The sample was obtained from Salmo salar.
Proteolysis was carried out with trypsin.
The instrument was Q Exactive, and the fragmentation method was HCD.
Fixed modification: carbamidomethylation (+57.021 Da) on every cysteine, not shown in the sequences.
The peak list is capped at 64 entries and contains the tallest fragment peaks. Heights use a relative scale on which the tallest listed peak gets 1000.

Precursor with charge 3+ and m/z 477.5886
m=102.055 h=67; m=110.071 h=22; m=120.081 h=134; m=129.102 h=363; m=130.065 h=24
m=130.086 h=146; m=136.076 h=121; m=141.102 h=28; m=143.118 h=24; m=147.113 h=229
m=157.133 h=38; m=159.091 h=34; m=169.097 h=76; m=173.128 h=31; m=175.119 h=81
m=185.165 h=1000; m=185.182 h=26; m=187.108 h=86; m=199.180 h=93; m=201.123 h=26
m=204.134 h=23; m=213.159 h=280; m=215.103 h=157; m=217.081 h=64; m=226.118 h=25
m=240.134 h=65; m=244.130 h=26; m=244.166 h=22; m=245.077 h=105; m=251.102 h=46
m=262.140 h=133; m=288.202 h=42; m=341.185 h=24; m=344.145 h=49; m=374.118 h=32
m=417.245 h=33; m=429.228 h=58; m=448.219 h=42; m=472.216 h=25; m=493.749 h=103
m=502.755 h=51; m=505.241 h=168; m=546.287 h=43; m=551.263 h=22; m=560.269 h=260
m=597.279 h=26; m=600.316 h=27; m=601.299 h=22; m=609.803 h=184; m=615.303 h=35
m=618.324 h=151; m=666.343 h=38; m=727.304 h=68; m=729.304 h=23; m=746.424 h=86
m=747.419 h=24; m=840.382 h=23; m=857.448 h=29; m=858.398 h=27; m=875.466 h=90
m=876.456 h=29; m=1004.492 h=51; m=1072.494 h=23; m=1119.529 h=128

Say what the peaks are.
| m/z | ion |
|---|---|
| 147.113 | y1+ +K |
| 262.140 | y2+ +D |
| 448.219 | y3+ +W |
| 505.241 | y4+ +G |
| 618.324 | y5+ +L |
| 746.424 | y6+ +K |
| 875.466 | y7+ +E |
| 502.755 | y8++ +E |
| 1119.529 | y9+ +D |
| 560.269 | y9++ |
| 609.803 | y10++ +V |
| 666.343 | y11++ +L |
| 213.159 | b2+ +VL |
| 129.102 | y1-H2O+ |
| 130.086 | y1-NH3+ |
| 244.130 | y2-H2O+ |
| 600.316 | y5-H2O+ |
| 601.299 | y5-NH3+ |
| 857.448 | y7-H2O+ |
| 429.228 | y7-H2O++ |
| 493.749 | y8-H2O++ |
| 551.263 | y9-H2O++ |
| 185.165 | a2+ |
| 187.108 | int. VD-CO |
| 215.103 | int. VD |
| 217.081 | int. DE-CO |
| 245.077 | int. DE |
| 344.145 | int. VDE |
| 374.118 | int. DEE |
| 472.216 | int. LGWD |
| 102.055 | immonium E |
| 159.091 | immonium W |

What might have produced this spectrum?
VLVDEEKLGWDK - 0.99

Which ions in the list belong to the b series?
b2.

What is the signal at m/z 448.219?
The ion at m/z 448.219 is y3+, corresponding to the last 3 residues (WDK), charge 1+.

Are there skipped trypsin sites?
Yes: after K7 (1 in all).

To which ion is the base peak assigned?
Peak at m/z 185.165, assigned a2+: the first 2 residues (VL), charge 1+, minus CO.